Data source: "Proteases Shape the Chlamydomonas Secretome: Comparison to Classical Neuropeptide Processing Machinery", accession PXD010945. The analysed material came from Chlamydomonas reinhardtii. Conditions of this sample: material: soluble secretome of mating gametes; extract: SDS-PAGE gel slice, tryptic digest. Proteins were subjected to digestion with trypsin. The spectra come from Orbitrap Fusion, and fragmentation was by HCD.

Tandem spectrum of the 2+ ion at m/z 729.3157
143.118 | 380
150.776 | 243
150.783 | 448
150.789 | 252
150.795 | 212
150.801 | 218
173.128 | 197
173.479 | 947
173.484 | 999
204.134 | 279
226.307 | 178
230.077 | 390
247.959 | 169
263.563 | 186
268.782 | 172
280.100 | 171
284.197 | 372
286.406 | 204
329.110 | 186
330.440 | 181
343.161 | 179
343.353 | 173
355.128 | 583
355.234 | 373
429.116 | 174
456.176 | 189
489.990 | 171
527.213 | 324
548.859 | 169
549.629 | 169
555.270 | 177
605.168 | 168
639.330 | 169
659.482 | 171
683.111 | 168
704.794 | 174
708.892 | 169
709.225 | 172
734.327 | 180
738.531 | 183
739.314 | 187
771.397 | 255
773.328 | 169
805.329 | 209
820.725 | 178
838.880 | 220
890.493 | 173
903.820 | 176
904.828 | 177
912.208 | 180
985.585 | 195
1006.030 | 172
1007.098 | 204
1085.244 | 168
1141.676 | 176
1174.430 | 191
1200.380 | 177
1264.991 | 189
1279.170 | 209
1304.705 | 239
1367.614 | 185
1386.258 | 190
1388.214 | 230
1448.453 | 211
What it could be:
* GILAMDESNATC[Trioxidation]GK: 25%
Observed mass: 1456.617 Da
Ion assignments:
143.118 | 380 a2
150.776 | 243 none
150.783 | 448 none
150.789 | 252 none
150.795 | 212 none
150.801 | 218 none
173.128 | 197 none
173.479 | 947 none
173.484 | 999 none
204.134 | 279 y2
226.307 | 178 none
230.077 | 390 none
247.959 | 169 none
263.563 | 186 none
268.782 | 172 none
280.100 | 171 none
284.197 | 372 b3
286.406 | 204 none
329.110 | 186 none
330.440 | 181 none
343.161 | 179 none
343.353 | 173 none
355.128 | 583 y3
355.234 | 373 b4
429.116 | 174 none
456.176 | 189 y4
489.990 | 171 none
527.213 | 324 y5
548.859 | 169 none
549.629 | 169 none
555.270 | 177 none
605.168 | 168 none
639.330 | 169 none
659.482 | 171 none
683.111 | 168 none
704.794 | 174 none
708.892 | 169 none
709.225 | 172 none
734.327 | 180 none
738.531 | 183 none
739.314 | 187 none
771.397 | 255 none
773.328 | 169 none
805.329 | 209 none
820.725 | 178 none
838.880 | 220 none
890.493 | 173 none
903.820 | 176 none
904.828 | 177 none
912.208 | 180 none
985.585 | 195 none
1006.030 | 172 none
1007.098 | 204 none
1085.244 | 168 none
1141.676 | 176 none
1174.430 | 191 y11
1200.380 | 177 none
1264.991 | 189 none
1279.170 | 209 none
1304.705 | 239 none
1367.614 | 185 none
1386.258 | 190 none
1388.214 | 230 none
1448.453 | 211 none